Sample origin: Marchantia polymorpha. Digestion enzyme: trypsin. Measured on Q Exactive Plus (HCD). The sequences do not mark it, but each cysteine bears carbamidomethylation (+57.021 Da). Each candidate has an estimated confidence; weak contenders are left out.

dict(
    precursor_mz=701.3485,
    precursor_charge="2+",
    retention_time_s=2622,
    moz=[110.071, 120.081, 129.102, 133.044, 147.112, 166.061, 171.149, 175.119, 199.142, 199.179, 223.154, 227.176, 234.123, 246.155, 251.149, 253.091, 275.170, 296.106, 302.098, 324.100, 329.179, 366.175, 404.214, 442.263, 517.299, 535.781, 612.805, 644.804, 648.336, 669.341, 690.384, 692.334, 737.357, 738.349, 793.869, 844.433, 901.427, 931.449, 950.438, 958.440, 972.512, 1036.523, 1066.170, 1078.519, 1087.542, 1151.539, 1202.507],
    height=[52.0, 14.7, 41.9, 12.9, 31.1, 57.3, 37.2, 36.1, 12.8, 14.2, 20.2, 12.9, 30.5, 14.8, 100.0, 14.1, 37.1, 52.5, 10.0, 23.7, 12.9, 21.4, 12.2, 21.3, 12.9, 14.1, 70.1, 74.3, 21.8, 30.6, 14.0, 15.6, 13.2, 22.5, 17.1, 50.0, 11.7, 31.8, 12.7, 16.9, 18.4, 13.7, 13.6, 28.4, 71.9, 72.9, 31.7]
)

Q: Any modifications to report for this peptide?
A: Yes: oxidation on M5.

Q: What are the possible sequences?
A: IHDQM(+15.99)IMLEGAK
Match probability: 0.85
Other possibilities: IHDQMIM(+15.99)LEGAK 0.15

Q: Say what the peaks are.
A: imm H (110.071), y1-18 (129.102), y1 (147.112), a2 (223.154), b2 (251.149), y3 (275.170), b3 (366.175), y4 (404.214), y5 (517.299), y11-64(2+) (612.805), y11(2+) (644.804), y6 (648.336), p-64(2+) (669.341), p-18(2+) (692.334), y9-64 (972.512), y9 (1036.523), y10-64 (1087.542), y10 (1151.539)